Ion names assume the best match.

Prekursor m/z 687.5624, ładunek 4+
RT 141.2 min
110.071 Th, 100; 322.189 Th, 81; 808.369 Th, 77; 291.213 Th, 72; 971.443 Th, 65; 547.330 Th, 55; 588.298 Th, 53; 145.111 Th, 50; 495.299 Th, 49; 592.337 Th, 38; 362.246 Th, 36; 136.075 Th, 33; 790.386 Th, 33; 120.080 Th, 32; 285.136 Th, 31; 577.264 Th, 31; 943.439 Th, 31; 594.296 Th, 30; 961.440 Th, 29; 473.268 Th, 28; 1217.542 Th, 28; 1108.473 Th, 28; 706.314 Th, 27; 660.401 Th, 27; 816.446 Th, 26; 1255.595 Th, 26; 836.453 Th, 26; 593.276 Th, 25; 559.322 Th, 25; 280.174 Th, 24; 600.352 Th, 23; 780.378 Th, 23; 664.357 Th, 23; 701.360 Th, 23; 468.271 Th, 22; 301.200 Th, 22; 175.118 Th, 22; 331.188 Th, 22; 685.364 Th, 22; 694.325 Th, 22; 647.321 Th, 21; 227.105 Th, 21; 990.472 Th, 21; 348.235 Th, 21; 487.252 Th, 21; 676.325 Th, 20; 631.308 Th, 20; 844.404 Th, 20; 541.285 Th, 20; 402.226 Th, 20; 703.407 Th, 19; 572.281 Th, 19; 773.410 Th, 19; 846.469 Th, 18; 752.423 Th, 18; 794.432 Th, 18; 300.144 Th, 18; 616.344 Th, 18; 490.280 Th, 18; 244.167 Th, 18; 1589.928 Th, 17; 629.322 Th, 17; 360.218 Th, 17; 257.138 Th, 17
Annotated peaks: y1 +R = 175.118, y2 +F = 322.189, b1 +(itraq4)-W = 331.188, b3 +FD = 593.276, b4 +T = 694.325, b5 +N = 808.369, b6 +Y = 971.443, b7 +H = 1108.473, y6-CH4SO = 706.314, y15-H2O^2 = 961.440, b4-H2O = 676.325, a5 = 780.378, a6 = 943.439, immonium H = 110.071, immonium F = 120.080, immonium Y = 136.075
Assignment: (itraq4)-WFDTNYHFIVPEFHEGM(ox)DFR, strong
Chemical formula: C127[13C]3H171N30[15N]O34S | Monoisotopic mass: 2746.2396 Da | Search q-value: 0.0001 | Taxon: Acidithiobacillus ferrooxidans | Residues whose order the peaks leave open: F2-D3, F8-D18

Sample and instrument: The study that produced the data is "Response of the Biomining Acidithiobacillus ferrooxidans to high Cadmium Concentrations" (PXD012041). Origin (species): Acidithiobacillus ferrooxidans ATCC 53993. Recorded for this sample: strain: ATCC 53993; material: cells; itraq mix: control (114), adapted to 100 mM CdSO4 (115), 60 min shock in 75 mM CdSO4 (116). The digesting enzyme was trypsin. Recorded on TripleTOF 5600.